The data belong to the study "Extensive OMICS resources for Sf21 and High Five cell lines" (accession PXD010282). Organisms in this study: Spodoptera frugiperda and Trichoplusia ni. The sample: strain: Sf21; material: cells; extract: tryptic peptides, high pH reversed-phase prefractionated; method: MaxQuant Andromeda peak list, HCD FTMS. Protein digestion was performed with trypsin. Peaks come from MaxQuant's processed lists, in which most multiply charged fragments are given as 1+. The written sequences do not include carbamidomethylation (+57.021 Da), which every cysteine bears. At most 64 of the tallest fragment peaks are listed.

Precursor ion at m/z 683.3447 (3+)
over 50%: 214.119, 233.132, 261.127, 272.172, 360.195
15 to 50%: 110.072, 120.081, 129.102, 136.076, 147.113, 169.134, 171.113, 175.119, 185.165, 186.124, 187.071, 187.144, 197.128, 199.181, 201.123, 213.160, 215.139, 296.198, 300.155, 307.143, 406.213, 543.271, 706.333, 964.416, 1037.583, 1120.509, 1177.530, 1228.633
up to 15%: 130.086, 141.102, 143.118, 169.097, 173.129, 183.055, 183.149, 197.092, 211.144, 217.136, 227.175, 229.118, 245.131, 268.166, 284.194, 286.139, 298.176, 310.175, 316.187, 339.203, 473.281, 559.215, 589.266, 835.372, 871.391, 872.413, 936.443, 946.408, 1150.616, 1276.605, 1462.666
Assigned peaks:
147.113,y1 +K
307.143,y2 +C
406.213,y3 +V
543.271,y4 +H
706.333,y5 +Y
835.372,y6 +E
964.416,y7 +E
1120.509,y9 +GV
1177.530,y10 +G
589.266,y10^2
1276.605,y11 +V
1462.666,y13 +GE
261.127,b2 +M[Oxidation]L
360.195,b3 +V
473.281,b4 +L
129.102,y1-18
130.086,y1-17
946.408,y7-18
197.128,b2-64
296.198,b3-64
233.132,a2
214.119,VGG internal
286.139,GEV internal
300.155,LGE internal
559.215,EEYH internal
110.072,imm(H)
136.076,imm(Y)
ID: M[Oxidation]LVLLGEVGGVEEYHVCK
ID confidence: 0.99
Theoretical neutral mass: 2047.0118 Da
Precursor mass error: +0.2 ppm
Share of listed intensity explained: 50%
Cleavages seen: 14 of 17
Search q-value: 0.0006
Precursor neutral mass: 2047.012 Da